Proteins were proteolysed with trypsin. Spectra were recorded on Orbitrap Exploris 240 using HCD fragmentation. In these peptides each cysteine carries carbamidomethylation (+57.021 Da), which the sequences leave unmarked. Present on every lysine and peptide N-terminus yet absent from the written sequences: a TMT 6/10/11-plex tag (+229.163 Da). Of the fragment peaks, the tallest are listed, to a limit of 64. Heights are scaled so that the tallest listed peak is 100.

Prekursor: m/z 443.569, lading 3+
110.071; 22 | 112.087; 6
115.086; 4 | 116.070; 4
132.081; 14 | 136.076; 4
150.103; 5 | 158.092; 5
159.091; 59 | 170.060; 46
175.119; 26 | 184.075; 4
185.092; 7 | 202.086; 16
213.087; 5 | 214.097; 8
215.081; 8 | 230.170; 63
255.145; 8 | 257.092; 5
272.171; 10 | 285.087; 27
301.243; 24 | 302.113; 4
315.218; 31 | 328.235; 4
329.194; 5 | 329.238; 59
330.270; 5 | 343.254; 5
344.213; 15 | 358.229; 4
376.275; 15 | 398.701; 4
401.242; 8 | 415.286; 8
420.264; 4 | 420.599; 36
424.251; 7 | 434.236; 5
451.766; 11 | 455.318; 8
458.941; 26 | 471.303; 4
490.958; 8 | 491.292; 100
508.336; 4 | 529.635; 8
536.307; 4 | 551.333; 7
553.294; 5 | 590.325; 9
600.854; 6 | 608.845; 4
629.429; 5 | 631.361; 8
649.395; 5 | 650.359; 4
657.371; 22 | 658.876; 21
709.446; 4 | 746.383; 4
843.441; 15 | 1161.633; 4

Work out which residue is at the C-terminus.
Arginine (R)

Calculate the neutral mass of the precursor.
Take the m/z, subtract 1.00728, multiply what remains by 3, and you get 1327.685 Da.

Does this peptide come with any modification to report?
No, nothing to report.

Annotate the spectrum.
y1 +R at 175.12 | y4 +TTG at 434.24 | y6 +GV at 590.33 | b2 +GH at 424.25 | b3 +E at 553.29 | b5^2 +WG at 398.70 | y1-NH3 at 158.09 | imm H at 110.07 | imm R-NH3 at 112.09 | imm W at 159.09 | intact tag at 230.17

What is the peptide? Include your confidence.
1. GHEWGVTTGR (near certain)